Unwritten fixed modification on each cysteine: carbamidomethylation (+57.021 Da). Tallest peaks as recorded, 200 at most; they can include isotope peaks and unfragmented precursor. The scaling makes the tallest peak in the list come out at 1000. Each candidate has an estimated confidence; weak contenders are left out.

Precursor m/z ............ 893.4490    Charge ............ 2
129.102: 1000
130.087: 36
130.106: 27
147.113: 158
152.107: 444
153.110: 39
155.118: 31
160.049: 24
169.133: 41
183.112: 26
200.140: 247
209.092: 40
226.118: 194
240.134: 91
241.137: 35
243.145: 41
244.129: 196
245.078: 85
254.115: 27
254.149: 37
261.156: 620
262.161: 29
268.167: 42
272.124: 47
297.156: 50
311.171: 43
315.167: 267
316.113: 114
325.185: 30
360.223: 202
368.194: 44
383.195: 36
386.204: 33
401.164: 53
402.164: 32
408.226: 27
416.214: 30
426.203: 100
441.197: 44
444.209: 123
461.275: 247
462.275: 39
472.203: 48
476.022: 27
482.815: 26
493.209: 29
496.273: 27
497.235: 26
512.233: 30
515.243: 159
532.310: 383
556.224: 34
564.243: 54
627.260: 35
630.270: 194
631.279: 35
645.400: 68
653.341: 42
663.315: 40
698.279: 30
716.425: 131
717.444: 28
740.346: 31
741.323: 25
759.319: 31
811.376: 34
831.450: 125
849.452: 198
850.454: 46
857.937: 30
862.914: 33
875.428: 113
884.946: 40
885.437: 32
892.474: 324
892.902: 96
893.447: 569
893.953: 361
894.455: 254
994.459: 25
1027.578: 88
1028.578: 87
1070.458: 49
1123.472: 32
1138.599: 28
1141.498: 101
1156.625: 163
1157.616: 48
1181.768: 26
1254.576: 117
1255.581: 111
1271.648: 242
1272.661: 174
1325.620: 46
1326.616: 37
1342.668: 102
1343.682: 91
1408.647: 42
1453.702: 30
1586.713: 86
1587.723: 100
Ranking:
1) AKDEADEK[+68.0262]DAIATVNK, 99%
Mass error: +2.4 ppm; Share of listed intensity explained: 74%; Cleavages seen: 15 of 15; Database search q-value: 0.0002; Source protein: Small ribosomal subunit protein bS1 (rpsA, P0AG69); Location: 521-536; Neutral mass: 1784.883 Da; Residues the ladder does not order: none
Marked peaks: 129.102 (y1-H2O), 130.087 (y1-NH3), 130.106 (y1-H2O M+1), 147.113 (y1), 183.112 (b2-NH3), 200.140 (b2), 243.145 (y2-H2O), 244.129 (y2-NH3), 245.078 (int DE), 261.156 (y2), 262.161 (y2 M+1), 297.156 (b3-H2O), 315.167 (b3), 316.113 (int DEA), 360.223 (y3), 383.195 (int K[+68.0262]DA), 386.204 (int ATVN), 416.214 (a4), 426.203 (b4-H2O), 441.197 (int DEK[+68.0262]), 444.209 (b4), 461.275 (y4), 462.275 (y4 M+1), 496.273 (int K[+68.0262]DAI), 497.235 (b5-H2O), 512.233 (int ADEK[+68.0262]), 515.243 (b5), 532.310 (y5), 556.224 (int DEK[+68.0262]D), 630.270 (b6), 631.279 (b6 M+1), 645.400 (y6), 663.315 (b12 2+), 716.425 (y7), 759.319 (b7), 811.376 (b15-H2O 2+), 831.450 (y8), 857.937 (y15 2+), 884.946 (parent-NH3 2+), 893.447 (parent 2+), 893.953 (parent 2+ M+1), 894.455 (parent 2+ M+2), 1027.578 (y9), 1028.578 (y9 M+1), 1070.458 (b9), 1123.472 (b10-H2O), 1138.599 (y10-H2O), 1141.498 (b10), 1156.625 (y10), 1254.576 (b11), 1255.581 (b11 M+1), 1271.648 (y11), 1272.661 (y11 M+1), 1325.620 (b12), 1326.616 (b12 M+1), 1342.668 (y12), 1343.682 (y12 M+1), 1408.647 (b13-H2O), 1453.702 (y13-H2O)

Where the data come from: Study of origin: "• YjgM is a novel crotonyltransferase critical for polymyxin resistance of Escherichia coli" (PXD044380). The sample was prepared from Escherichia coli. The sample: material: whole-cell protein; genotype: wild type; extract: crotonyl-lysine peptide enrichment. Peptides were produced with trypsin as the protease. Which instrument and fragmentation? Q Exactive and HCD.